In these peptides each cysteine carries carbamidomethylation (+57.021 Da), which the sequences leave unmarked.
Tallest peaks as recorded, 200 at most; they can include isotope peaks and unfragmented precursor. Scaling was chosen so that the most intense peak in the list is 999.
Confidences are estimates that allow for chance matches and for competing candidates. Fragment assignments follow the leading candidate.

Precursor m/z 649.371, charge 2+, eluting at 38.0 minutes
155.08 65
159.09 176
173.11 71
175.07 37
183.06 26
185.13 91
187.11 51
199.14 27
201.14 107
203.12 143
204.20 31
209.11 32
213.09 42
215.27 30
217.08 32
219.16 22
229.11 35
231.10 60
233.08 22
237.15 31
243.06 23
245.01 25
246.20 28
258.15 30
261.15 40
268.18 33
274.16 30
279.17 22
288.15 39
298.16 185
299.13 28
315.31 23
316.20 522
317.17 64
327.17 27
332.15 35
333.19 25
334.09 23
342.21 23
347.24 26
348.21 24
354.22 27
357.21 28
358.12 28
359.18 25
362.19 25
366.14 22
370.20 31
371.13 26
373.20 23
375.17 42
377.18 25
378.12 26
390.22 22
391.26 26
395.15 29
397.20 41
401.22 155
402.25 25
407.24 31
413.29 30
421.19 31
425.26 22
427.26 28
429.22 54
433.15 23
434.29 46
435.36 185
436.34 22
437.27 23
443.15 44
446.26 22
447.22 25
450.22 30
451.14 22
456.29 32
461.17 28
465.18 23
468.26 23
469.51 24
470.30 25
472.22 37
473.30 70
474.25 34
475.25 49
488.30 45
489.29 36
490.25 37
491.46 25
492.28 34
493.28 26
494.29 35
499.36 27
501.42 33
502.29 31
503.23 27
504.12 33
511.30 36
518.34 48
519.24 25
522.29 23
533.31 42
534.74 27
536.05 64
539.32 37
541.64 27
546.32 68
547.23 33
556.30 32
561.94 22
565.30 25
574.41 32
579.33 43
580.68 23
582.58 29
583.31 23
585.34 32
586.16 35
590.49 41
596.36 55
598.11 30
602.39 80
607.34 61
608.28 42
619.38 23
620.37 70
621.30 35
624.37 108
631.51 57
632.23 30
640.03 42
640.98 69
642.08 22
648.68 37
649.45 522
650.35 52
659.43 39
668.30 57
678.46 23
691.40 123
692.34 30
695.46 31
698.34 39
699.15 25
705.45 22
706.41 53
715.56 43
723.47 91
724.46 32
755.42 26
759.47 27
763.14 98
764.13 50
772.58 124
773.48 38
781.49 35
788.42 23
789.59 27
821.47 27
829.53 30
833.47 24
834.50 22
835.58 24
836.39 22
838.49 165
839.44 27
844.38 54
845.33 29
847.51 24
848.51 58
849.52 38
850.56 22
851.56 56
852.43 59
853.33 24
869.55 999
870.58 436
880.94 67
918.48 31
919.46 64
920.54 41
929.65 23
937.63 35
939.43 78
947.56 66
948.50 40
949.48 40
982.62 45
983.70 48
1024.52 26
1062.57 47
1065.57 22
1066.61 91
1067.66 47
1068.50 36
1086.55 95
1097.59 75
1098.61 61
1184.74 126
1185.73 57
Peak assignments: 201.14 b2, 246.20 y2, 288.15 a3, 298.16 b3-H2O, 316.20 b3, 401.22 a4, 435.36 y8++, 473.30 y4, 565.30 b6-H2O, 583.31 b6, 602.39 y5, 678.46 b7-H2O, 772.58 y7, 773.48 y7 isotope, 851.56 y8-H2O, 869.55 y8, 870.58 y8 isotope, 982.62 y9, 1184.74 y11, 1185.73 y11 isotope
Match: ISDLPGLENLVK
ID confidence: 99%
Mods: none; Chemical formula: C58H100N14O19; Matched intensity: 30%; Precursor neutral mass: 1296.727 Da; Residues the ladder does not order: N9-L10, V11-K12

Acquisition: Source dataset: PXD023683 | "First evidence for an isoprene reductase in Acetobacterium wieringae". The protein sample was treated with trypsin for digestion. Fragmentation by HCD; spectra measured on Orbitrap Fusion Lumos. Low-resolution MS/MS; allow 0.5 m/z on fragment masses.